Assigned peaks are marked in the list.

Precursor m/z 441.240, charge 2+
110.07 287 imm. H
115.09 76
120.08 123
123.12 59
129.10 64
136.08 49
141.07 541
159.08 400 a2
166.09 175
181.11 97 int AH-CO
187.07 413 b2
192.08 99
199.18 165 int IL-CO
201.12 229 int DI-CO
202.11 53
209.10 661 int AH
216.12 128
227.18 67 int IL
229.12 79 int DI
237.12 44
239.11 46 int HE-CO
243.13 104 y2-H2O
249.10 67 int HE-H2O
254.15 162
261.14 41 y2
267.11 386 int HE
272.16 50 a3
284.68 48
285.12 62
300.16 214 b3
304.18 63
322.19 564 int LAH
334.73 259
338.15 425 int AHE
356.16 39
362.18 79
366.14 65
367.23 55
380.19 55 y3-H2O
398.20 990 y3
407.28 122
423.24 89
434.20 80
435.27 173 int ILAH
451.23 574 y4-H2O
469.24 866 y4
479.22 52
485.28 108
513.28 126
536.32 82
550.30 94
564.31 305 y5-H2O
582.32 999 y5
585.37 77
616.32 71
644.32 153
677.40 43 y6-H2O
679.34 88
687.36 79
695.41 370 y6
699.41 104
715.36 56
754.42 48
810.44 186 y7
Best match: ADILAHEI
Confidence in the match: 99%
Next best: none in contention
Modifications: none | Formula: C39H64N10O13 | Theoretical neutral mass: 880.4654 Da | Cleavages seen: 6 of 7 | Organism: Homo sapiens | Neutral mass: 880.465 Da

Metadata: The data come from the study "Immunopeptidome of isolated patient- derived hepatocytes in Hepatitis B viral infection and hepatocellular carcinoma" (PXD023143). The specimen is from Homo sapiens. Experimental condition: extract: HLA-I bound peptides (immunoprecipitation). Data were acquired on peptides that had not been treated with a protease. Note that the data were acquired on Orbitrap Fusion Lumos with HCD fragmentation.